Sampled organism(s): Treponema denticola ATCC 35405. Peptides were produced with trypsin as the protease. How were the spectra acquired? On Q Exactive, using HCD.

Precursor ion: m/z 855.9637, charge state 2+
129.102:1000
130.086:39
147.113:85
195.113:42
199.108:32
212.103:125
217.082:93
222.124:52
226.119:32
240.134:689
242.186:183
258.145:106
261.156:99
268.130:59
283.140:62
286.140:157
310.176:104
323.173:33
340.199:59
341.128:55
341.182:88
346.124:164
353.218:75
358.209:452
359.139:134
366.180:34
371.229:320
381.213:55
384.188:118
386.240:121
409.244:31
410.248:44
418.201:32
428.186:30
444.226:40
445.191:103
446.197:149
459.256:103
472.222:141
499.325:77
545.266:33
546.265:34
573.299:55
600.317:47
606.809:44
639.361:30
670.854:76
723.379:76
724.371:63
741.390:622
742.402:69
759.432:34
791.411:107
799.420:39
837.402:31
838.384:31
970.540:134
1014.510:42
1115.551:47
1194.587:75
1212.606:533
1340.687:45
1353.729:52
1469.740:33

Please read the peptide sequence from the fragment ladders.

Charge 2+ and m/z 855.9637 put the neutral mass of the precursor at 1709.913 Da.

y series, read from the C-terminus, starting from water plus a proton (19.018):
y1 147.113: +128.095 = K
y2 261.156: +114.043 = N
y3 358.209: +97.053 = P
y4 459.256: +101.047 = T
y5 573.299: +114.043 = N
y7 741.390: +168.091 = a gap (could be A + P, in either order)
y9 1014.510: +273.120 = a gap (could be C(+57.02) + L/I, or S + W, in either order)
y10 1115.551: +101.041 = T
y11 1212.606: +97.055 = P
y13 1469.740: +257.134 = a gap (could be A + W, or E + K, or R + T, in either order)
From the last y ion up to MH+: 241.18 = a gap (could be K + L/I, in either order)

Reading the b ions from the N-terminus, with a proton (1.007) as the start:
b2 242.186: +241.179 = a gap (could be K + L/I, in either order)
b3 371.229: +129.043 = E
b4 499.325: +128.096 = K
b? 970.540: +471.215 = residues not identified by this step
b? 1353.729: +383.189 = residues not identified by this step
Last b ion to whole peptide (MH+, less water): 339.18 = residues not identified by this step

These singly charged ions give only part of the sequence: (241.179 Da)EKPT(273.120 Da)(168.091 Da)NTPNK.

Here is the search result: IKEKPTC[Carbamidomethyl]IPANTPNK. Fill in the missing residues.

241.179 = IK (calculated 241.179)
273.120 = C[Carbamidomethyl]I (calculated 273.115)
168.091 = PA (calculated 168.090)
Its calculated mass is 1709.913 Da, and the precursor gives 1709.913.

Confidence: confident
Interpreted peaks:
147.113,y1
261.156,y2
358.209,y3
459.256,y4
573.299,y5
741.390,y7
1014.510,y9
1115.551,y10
1212.606,y11
606.809,y11(2+)
670.854,y12(2+)
1469.740,y13
799.420,y14(2+)
242.186,b2
371.229,b3
499.325,b4
970.540,b8
1353.729,b12
129.102,y1-H2O
130.086,y1-NH3
340.199,y3-H2O
341.182,y3-NH3
723.379,y7-H2O
1194.587,y11-H2O
353.218,b3-H2O
199.108,PT internal
212.103,PN internal
240.134,KE-H2O internal
258.145,KE internal
283.140,PAN internal
341.128,PTC[Carbamidomethyl]-H2O internal
359.139,PTC[Carbamidomethyl] internal
384.188,PANT internal
386.240,KEK internal
472.222,PTC[Carbamidomethyl]I internal